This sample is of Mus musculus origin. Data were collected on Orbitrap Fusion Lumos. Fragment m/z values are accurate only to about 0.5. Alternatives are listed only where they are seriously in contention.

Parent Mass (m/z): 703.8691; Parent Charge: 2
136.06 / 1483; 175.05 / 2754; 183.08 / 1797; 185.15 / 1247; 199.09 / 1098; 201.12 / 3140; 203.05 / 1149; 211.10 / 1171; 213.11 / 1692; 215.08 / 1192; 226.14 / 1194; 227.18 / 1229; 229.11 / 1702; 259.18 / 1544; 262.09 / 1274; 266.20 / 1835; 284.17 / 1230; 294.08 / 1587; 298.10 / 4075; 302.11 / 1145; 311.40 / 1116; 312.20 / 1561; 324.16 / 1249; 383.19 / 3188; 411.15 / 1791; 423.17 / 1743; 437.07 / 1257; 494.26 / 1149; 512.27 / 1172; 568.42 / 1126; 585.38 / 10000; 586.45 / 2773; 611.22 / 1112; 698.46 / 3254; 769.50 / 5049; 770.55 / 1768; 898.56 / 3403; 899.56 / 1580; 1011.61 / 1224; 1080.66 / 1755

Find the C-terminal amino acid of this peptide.
Arginine, R.

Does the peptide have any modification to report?
Yes. Modification entry: phosphorylation on S3.

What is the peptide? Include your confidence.
1) VES(ph)LEALPILSR (0.99)

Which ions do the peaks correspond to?
175.05 is y1, 201.12 is a2, 211.10 is b2-H2O, 229.11 is b2, 262.09 is y2, 298.10 is b3-H3PO4, 411.15 is b4-H3PO4, 568.42 is y5-NH3, 585.38 is y5, 586.45 is y5 isotope, 611.22 is b6-H3PO4, 698.46 is y6, 769.50 is y7, 770.55 is y7 isotope, 898.56 is y8, 899.56 is y8 isotope, 1011.61 is y9, 1080.66 is y10-H3PO4

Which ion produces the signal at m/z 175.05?
m/z 175.05 is due to y1, that is, the last residue (R), charge 1+.

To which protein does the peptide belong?
Calmodulin-regulated spectrin-associated protein 1 (Camsap1, A2AHC3), residues 1405 to 1416.